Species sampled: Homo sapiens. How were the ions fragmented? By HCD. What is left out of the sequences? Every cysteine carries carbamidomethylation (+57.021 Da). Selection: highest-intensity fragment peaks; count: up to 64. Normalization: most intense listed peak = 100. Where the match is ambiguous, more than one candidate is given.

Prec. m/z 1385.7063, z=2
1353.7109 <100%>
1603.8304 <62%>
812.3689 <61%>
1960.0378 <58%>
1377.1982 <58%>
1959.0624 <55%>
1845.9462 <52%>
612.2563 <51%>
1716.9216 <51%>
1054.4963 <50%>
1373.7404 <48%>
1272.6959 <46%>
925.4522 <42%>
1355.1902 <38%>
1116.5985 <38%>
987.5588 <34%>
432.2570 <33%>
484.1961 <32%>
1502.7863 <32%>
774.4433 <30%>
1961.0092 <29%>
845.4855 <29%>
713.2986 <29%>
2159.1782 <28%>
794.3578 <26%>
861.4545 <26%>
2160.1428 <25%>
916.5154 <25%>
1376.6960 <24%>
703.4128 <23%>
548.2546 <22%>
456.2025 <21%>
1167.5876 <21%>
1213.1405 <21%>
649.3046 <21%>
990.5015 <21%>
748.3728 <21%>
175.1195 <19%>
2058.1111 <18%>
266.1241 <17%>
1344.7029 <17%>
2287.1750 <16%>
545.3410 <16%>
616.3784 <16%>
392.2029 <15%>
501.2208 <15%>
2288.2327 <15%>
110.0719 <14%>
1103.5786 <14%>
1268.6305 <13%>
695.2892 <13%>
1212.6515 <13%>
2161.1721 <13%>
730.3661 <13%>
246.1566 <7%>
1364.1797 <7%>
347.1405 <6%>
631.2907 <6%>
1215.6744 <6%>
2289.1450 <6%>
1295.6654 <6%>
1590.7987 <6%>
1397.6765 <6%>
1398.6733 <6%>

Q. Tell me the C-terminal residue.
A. R, arginine.

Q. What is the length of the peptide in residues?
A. The peptide is 27 residues long.

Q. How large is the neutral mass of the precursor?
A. It is 2769.398 Da, since (m/z − 1.00728) × 2 gives that value.

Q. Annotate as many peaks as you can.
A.
175.1195,y1 +R
246.1566,y2 +A
432.2570,y4 +SV
545.3410,y5 +I
616.3784,y6 +A
703.4128,y7 +S
774.4433,y8 +A
845.4855,y9 +A
916.5154,y10 +A
987.5588,y11 +A
1116.5985,y12 +E
1215.6744,y13 +V
1272.6959,y14 +G
1373.7404,y15 +T
1502.7863,y16 +E
1603.8304,y17 +T
1716.9216,y18 +L
1845.9462,y19 +E
1959.0624,y20 +L
2058.1111,y21 +V
2159.1782,y22 +T
2287.1750,y23 +Q
1212.6515,y24++ +H
347.1405,b3 +AM[+15.9949]Q
484.1961,b4 +H
612.2563,b5 +Q
713.2986,b6 +T
812.3689,b7 +V
925.4522,b8 +L
1054.4963,b9 +E
1167.5876,b10 +L
1268.6305,b11 +T
1397.6765,b12 +E
548.2546,b5-CH4SO
649.3046,b6-CH4SO
695.2892,b6-H2O
748.3728,b7-CH4SO
794.3578,b7-H2O
861.4545,b8-CH4SO
990.5015,b9-CH4SO
1103.5786,b10-CH4SO
456.2025,a4
1353.7109,p-CH4SO++
1376.6960,p-H2O++
1377.1982,p-NH3++
266.1241,internal-QH
110.0719,imm(H)
1398.6733,b12 isotope

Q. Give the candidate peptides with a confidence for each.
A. AM[+15.9949]QHQTVLELTETGVEAAAASAISVAR
Probability correct: 0.99
Other contenders: nothing close

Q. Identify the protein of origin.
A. Plasma protease C1 inhibitor (SERPING1, P05155), residues 440 to 466.

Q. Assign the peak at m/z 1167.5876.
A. Ion b10 is the peak at m/z 1167.5876: the first 10 residues (AMQHQTVLEL), charge 1+.

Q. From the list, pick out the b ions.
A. b3, b4, b5, b6, b7, b8, b9, b10, b11 and b12.